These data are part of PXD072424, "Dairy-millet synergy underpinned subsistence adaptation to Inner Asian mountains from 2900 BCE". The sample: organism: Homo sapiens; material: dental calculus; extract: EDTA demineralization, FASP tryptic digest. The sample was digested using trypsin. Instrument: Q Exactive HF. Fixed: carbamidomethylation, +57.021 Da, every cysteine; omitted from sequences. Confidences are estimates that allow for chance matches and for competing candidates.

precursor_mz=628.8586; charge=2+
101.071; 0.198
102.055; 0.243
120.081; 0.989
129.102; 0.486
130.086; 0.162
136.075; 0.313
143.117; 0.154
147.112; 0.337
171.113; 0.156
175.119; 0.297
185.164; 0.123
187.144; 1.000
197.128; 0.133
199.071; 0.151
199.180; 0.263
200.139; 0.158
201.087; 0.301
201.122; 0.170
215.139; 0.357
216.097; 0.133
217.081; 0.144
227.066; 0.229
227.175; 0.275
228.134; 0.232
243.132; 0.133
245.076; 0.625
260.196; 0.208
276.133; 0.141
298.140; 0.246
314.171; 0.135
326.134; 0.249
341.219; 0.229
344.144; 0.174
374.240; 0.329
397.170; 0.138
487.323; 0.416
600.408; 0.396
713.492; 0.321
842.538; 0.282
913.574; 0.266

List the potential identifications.
  EDVAQ(deam)IILNIK [0.99]

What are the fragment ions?
102.055,a1
129.102,y1-H2O
130.086,y1-NH3
143.117,internal VA-CO
147.112,y1
171.113,internal VA
199.180,internal II-CO
200.139,internal LN-CO
201.087,internal AQ(deam)
215.139,internal Q(deam)I-CO
217.081,a2
227.066,b2-H2O
227.175,internal II
228.134,internal LN
243.132,internal Q(deam)I
245.076,b2
260.196,y2
314.171,internal AQ(deam)I
326.134,b3-H2O
341.219,internal ILN
344.144,b3
374.240,y3
397.170,b4-H2O
487.323,y4
600.408,y5
713.492,y6
842.538,y7
913.574,y8

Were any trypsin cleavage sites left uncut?
It has none.

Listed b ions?
b2 and b3.

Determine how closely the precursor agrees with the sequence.
Against the calculated m/z of 628.8585, the error is +0.2 ppm.

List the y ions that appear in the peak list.
y1, y2, y3, y4, y5, y6, y7 and y8.